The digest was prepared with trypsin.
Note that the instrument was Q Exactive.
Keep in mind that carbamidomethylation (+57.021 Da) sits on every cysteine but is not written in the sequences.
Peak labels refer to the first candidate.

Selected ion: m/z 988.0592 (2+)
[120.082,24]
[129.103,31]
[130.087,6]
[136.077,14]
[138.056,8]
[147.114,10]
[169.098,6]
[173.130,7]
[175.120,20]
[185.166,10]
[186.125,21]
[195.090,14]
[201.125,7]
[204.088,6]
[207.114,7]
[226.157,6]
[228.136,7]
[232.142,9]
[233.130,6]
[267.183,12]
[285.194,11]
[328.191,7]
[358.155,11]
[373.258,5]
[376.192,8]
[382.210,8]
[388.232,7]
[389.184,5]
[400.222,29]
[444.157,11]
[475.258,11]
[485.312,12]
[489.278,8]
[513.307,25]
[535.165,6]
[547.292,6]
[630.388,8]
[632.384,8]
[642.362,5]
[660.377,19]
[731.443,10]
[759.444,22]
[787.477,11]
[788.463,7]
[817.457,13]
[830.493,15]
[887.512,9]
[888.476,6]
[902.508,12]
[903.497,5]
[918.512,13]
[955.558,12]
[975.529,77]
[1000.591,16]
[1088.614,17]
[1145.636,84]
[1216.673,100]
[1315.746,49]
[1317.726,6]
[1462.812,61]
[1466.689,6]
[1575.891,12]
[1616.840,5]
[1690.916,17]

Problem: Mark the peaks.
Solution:
175.12 → y1
232.14 → y2
388.23 → y4
489.28 → y5
817.46 → y9
918.51 → y10
975.53 → y11
1088.61 → y12
1145.64 → y13
1216.67 → y14
1315.75 → y15
1462.81 → y16
1575.89 → y17
1690.92 → y18
186.13 → b2
285.19 → b3
400.22 → b4
513.31 → b5
660.38 → b6
759.44 → b7
887.51 → b9
1000.59 → b10
169.10 → b2-NH3
267.18 → b3-H2O
382.21 → b4-H2O
642.36 → b6-H2O
485.31 → a5
632.38 → a6
228.14 → int. VAG
328.19 → int. VDI
376.19 → int. DIF
475.26 → int. VDIF
120.08 → F immonium

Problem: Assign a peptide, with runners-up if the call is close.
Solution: GKVDIFVAGIGTGGTITGVGR
Confidence: 0.99